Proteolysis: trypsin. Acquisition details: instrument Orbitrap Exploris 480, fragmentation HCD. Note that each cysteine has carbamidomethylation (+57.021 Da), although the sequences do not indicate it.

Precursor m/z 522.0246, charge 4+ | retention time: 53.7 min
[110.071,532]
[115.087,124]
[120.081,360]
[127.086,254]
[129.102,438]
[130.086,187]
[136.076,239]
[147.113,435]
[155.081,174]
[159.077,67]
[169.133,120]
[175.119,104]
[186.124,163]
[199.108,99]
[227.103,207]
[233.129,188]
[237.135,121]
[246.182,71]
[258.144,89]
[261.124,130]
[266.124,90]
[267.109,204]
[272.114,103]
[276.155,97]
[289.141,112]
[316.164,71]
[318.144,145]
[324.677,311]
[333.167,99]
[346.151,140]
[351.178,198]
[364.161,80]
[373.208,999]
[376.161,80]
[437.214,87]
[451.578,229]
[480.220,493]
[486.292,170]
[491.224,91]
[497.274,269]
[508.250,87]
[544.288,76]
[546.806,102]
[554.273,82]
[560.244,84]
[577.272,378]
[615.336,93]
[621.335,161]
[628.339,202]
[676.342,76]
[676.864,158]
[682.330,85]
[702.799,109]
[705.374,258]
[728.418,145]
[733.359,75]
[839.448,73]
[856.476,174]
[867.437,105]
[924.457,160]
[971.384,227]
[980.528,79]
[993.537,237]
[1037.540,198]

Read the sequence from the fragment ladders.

Precursor record: m/z 522.0246 | charge 4+ | neutral mass 2084.069 Da.

The y series goes from the C-terminus, and its starting value is water plus a proton (19.018):
y1 147.113: +128.095 = K
y2 276.155: +129.042 = E
y3 373.208: +97.053 = P
y4 486.292: +113.084 = L/I
y5 615.336: +129.044 = E
y6 728.418: +113.082 = L/I
y7 856.476: +128.058 = Q
y8 993.537: +137.061 = H
Spacing between the final y ion and MH+: 1091.54 = residues not identified by this step

b ions: N-terminus first, starting mass one proton (1.007):
b(n) 351.178: +350.171 = residues not identified by this step
b(n) 480.220: +129.042 = E
b(n) 577.272: +97.052 = P
b(n) 676.342: +99.070 = V
b(n) 733.359: +57.017 = G

Across the two ladders, b 733.359 to the complement of y 993.537: 359.19 = residues not identified by this step

Reading, N- to C-terminus: <gap 350.171>EPVG<gap 359.19>HQLELPEK (unresolved stretches are given as masses). Read L as L or I.

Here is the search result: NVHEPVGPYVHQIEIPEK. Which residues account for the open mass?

350.171 = NVH (calculated 350.170)
359.19 = PYV (calculated 359.185)
Calculated mass 2084.069 Da; observed 2084.069 Da.

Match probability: 99%
Ion assignments:
immonium H	110.071
GP-CO internal	127.086
y1-H2O	129.102
y1-NH3	130.086
immonium Y	136.076
y1	147.113
GP internal	155.081
a2	186.124
EP-CO internal	199.108
EP internal	227.103
PY-CO internal	233.129
VH internal	237.135
y2-H2O	258.144
PY internal	261.124
HQ internal	266.124
HE internal	267.109
y2	276.155
b5++	289.141
GPY internal	318.144
b3-H2O	333.167
HEP-H2O internal	346.151
b3	351.178
HEP internal	364.161
y3	373.208
y11+++	451.578
b4	480.220
y4	486.292
y8++	497.274
HQIE internal	508.250
y9++	546.806
b5-NH3	560.244
b5	577.272
y5	615.336
y10++	628.339
b6	676.342
y11++	676.864
y12++	705.374
y6	728.418
b7	733.359
y7-NH3	839.448
y7	856.476
y8	993.537